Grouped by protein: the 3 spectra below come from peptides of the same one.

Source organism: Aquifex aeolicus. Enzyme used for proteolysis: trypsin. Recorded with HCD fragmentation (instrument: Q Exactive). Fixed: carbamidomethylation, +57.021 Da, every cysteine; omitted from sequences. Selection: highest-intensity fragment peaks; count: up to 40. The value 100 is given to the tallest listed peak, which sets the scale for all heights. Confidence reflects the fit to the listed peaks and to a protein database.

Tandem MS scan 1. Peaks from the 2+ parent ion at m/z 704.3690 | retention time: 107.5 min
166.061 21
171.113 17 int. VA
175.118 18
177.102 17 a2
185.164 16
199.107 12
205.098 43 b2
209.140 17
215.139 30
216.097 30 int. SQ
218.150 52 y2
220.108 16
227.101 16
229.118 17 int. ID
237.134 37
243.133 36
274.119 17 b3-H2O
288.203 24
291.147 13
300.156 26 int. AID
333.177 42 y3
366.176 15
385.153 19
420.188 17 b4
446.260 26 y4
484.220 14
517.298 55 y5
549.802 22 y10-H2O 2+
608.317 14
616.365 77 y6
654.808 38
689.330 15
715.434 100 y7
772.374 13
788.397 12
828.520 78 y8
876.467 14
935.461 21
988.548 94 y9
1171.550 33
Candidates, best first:
* FGSQCIVVAIDAK - 0.99

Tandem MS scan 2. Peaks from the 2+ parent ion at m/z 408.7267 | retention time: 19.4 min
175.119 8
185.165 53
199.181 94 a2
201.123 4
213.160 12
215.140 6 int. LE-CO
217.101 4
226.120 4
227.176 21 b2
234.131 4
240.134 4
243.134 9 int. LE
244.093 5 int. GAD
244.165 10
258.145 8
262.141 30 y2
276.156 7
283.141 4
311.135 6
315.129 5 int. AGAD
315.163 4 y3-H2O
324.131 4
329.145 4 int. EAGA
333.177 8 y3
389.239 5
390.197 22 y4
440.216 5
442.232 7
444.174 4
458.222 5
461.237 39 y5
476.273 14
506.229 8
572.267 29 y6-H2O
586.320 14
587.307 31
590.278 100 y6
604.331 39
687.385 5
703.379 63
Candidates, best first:
* LLEAGADK - 0.99

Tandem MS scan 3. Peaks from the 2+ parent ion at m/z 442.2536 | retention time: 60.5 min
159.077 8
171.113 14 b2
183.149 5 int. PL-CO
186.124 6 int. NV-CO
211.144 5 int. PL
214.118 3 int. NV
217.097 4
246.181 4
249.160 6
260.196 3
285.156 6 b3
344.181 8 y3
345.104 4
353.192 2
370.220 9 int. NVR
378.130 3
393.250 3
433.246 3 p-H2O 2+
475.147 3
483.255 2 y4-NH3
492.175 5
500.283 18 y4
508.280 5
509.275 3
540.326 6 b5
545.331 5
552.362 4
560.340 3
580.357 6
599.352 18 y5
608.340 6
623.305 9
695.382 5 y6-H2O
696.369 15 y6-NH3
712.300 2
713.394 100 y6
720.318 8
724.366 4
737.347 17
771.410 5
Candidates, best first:
* GINVRPLD - 0.99
Apparently also in the isolation window: FNDDFVK/2 at m/z 442.71, with 246.181: y2; 393.250: y3; 492.175: b4; 508.280: y4; 623.305: y5; 737.347: y6

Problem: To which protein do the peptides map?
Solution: Imidazole glycerol phosphate synthase subunit HisF (hisF, O66567).

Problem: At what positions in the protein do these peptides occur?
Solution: LLEAGADK (92-99), FGSQCIVVAIDAK (120-132), GINVRPLD (246-253).

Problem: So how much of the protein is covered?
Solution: Of 253 residues, they cover 29 (11%).